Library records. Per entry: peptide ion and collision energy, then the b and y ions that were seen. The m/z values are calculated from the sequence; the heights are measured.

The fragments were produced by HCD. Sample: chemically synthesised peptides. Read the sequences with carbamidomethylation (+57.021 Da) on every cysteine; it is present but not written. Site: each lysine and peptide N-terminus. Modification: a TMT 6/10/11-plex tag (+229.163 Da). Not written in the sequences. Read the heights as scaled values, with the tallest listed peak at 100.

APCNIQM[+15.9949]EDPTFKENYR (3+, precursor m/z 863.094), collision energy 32
175.119: 2 "y(1)",
301.207: 12 "b(1)",
452.225: 2 "y(3)",
469.766: 1 "y(5)²⁺",
543.301: 1 "y(6)²⁺",
558.291: 1 "b(3)",
581.268: 1 "y(4)",
642.351: 100 "y(8)²⁺",
672.334: 4 "b(4)",
699.864: 3 "y(9)²⁺",
785.418: 4 "b(5)",
913.476: 2 "b(6)",
1125.550: 2 "b(15)²⁺",
1144.038: 4 "y(16)²⁺",
1283.695: 3 "y(8)",
1304.581: 6 "b(9)"

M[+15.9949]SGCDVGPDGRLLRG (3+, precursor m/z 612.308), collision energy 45
232.140: 7 "y(2)",
307.708: 13 "y(5)²⁺",
336.219: 100 "y(6)²⁺",
345.224: 9 "y(3)",
377.206: 4 "b(1)",
442.259: 6 "y(8)²⁺",
458.309: 22 "y(4)",
470.770: 13 "y(9)²⁺",
520.304: 58 "y(10)²⁺",
521.259: 4 "b(3)",
577.817: 3 "y(11)²⁺",
671.431: 9 "y(6)",
686.344: 9 "y(13)²⁺",
729.860: 5 "y(14)²⁺",
796.317: 6 "b(5)"

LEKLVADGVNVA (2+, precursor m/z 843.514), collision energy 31
189.123: 2 "y(2)",
303.166: 2 "y(3)",
343.254: 3 "b(1)",
472.297: 3 "b(2)",
556.876: 10 "b(6)²⁺",
614.389: 82 "b(7)²⁺",
642.900: 26 "b(8)²⁺",
692.434: 39 "b(9)²⁺",
749.456: 100 "b(10)²⁺",
798.990: 43 "b(11)²⁺",
829.555: 1 "b(3)",
942.639: 2 "b(4)",
1041.707: 3 "b(5)",
1112.744: 2 "b(6)",
1227.771: 2 "b(7)",
1284.793: 1 "b(8)",
1383.861: 2 "b(9)"

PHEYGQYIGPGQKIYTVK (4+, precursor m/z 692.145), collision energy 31
297.166: 5 "b(3)²⁺",
376.276: 10 "y(1)",
378.698: 4 "b(4)²⁺",
407.208: 5 "b(5)²⁺",
464.282: 4 "b(2)",
471.238: 61 "b(6)²⁺",
475.344: 5 "y(2)",
497.982: 10 "y(9)³⁺",
516.989: 7 "y(10)³⁺",
552.769: 38 "b(7)²⁺",
554.683: 3 "y(11)³⁺",
576.392: 10 "y(3)",
593.324: 8 "b(3)",
605.402: 5 "y(6)²⁺",
609.311: 4 "b(8)²⁺",
637.822: 5 "b(9)²⁺",
669.431: 3 "y(7)²⁺",
670.731: 5 "y(14)³⁺",
676.375: 3 "b(14)³⁺",
697.942: 5 "y(8)²⁺",
739.455: 12 "y(4)",
746.469: 48 "y(9)²⁺",
756.388: 5 "b(4)",
774.979: 100 "y(10)²⁺",
813.409: 8 "b(5)",
831.521: 27 "y(11)²⁺",
852.539: 4 "y(5)",
913.053: 13 "y(12)²⁺",
941.468: 20 "b(6)",
1005.593: 2 "y(14)²⁺",
1104.531: 13 "b(7)",
1217.615: 6 "b(8)",
1274.637: 4 "b(9)"

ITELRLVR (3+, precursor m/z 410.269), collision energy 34
175.119: 16 "y(1)",
272.190: 1 "y(4)²⁺",
274.187: 4 "y(2)",
328.732: 100 "y(5)²⁺",
343.254: 7 "b(1)",
387.271: 9 "y(3)",
421.768: 7 "b(5)²⁺",
443.777: 3 "y(7)²⁺",
444.302: 6 "b(2)",
478.311: 2 "b(6)²⁺",
527.845: 3 "b(7)²⁺",
573.345: 13 "b(3)"

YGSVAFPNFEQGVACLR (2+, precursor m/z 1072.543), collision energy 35
175.119: 24 "y(1)",
288.203: 6 "y(2)",
393.234: 29 "b(1)",
450.255: 13 "b(2)",
519.271: 11 "y(4)",
537.287: 50 "b(3)",
618.339: 6 "y(5)",
636.355: 53 "b(4)",
675.361: 13 "y(6)",
707.393: 92 "b(5)",
803.419: 28 "y(7)",
854.461: 61 "b(6)",
932.462: 6 "y(8)",
1065.557: 10 "b(8)",
1079.530: 8 "y(9)",
1193.573: 10 "y(10)",
1212.625: 6 "b(9)",
1290.626: 100 "y(11)",
1341.668: 8 "b(10)",
1437.694: 30 "y(12)",
1508.731: 35 "y(13)",
1526.748: 5 "b(12)",
1607.800: 7 "y(14)",
1625.816: 6 "b(13)",
1694.832: 8 "y(15)",
1751.853: 24 "y(16)"

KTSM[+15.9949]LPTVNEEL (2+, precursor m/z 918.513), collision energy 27
132.102: 4 "y(1)",
261.145: 6 "y(2)",
390.187: 4 "y(3)",
504.230: 11 "y(4)",
566.844: 6 "b(6)²⁺",
587.428: 15 "b(1)",
617.367: 45 "b(7)²⁺",
666.902: 66 "b(8)²⁺",
688.476: 6 "b(2)",
723.923: 60 "b(9)²⁺",
788.444: 100 "b(10)²⁺",
801.399: 38 "y(7)",
852.966: 100 "b(11)²⁺",
914.483: 8 "y(8)",
922.543: 19 "b(4)",
1035.627: 42 "b(5)",
1233.728: 8 "b(7)",
1332.796: 13 "b(8)"

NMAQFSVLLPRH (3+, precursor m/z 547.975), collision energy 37
156.077: 12 "y(1)",
205.119: 3 "y(3)²⁺",
261.661: 3 "y(4)²⁺",
312.178: 3 "y(2)",
318.203: 1 "y(5)²⁺",
344.213: 26 "b(1)",
409.231: 71 "y(3)",
475.254: 52 "b(2)",
522.315: 44 "y(4)",
546.291: 88 "b(3)",
635.399: 80 "y(5)",
674.349: 100 "b(4)",
734.467: 27 "y(6)",
821.499: 30 "y(7)",
908.450: 21 "b(6)",
968.568: 13 "y(8)",
1007.518: 6 "b(7)",
1096.626: 1 "y(9)",
1120.602: 2 "b(8)"

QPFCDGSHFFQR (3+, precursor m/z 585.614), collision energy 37
120.081: 12 "imm(F)",
175.119: 28 "y(1)",
303.178: 9 "y(2)",
358.229: 100 "b(1)",
367.690: 28 "y(5)²⁺",
411.206: 4 "y(6)²⁺",
439.717: 11 "y(7)²⁺",
450.246: 36 "y(3)",
455.282: 6 "b(2)",
497.230: 2 "y(8)²⁺",
577.246: 3 "y(9)²⁺",
579.764: 9 "b(8)²⁺",
597.314: 72 "y(4)",
602.350: 32 "b(3)",
650.780: 2 "y(10)²⁺",
653.298: 2 "b(9)²⁺",
734.373: 26 "y(5)",
762.381: 5 "b(4)",
821.405: 8 "y(6)",
877.408: 22 "b(5)",
878.427: 26 "y(7)",
934.429: 11 "b(6)",
993.454: 23 "y(8)",
1021.461: 17 "b(7)",
1153.484: 13 "y(9)",
1300.553: 3 "y(10)"

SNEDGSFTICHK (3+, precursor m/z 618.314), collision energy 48
257.171: 27 "y(2)²⁺",
317.202: 24 "b(1)",
337.186: 7 "y(3)²⁺",
376.276: 100 "y(1)",
431.245: 31 "b(2)",
513.335: 41 "y(2)",
560.288: 33 "b(3)",
673.365: 22 "y(3)",
675.315: 62 "b(4)",
732.336: 40 "b(5)",
786.449: 4 "y(4)",
819.368: 44 "b(6)",
966.437: 6 "b(7)",
1067.484: 2 "b(8)"

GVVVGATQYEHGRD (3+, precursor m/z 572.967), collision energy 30
134.045: 4 "y(1)",
242.617: 21 "y(4)²⁺",
290.146: 6 "y(2)",
307.138: 5 "y(5)²⁺",
347.167: 48 "y(3)",
386.260: 16 "b(2)",
388.670: 28 "y(6)²⁺",
452.699: 31 "y(7)²⁺",
484.226: 73 "y(4)",
485.328: 83 "b(3)",
503.223: 37 "y(8)²⁺",
538.741: 8 "y(9)²⁺",
584.397: 50 "b(4)",
613.269: 74 "y(5)",
641.418: 90 "b(5)",
685.867: 8 "b(11)²⁺",
712.456: 93 "b(6)",
776.332: 100 "y(6)",
813.503: 28 "b(7)",
904.391: 52 "y(7)",
941.562: 21 "b(8)",
1005.438: 20 "y(8)",
1133.497: 10 "y(10)",
1233.668: 4 "b(10)"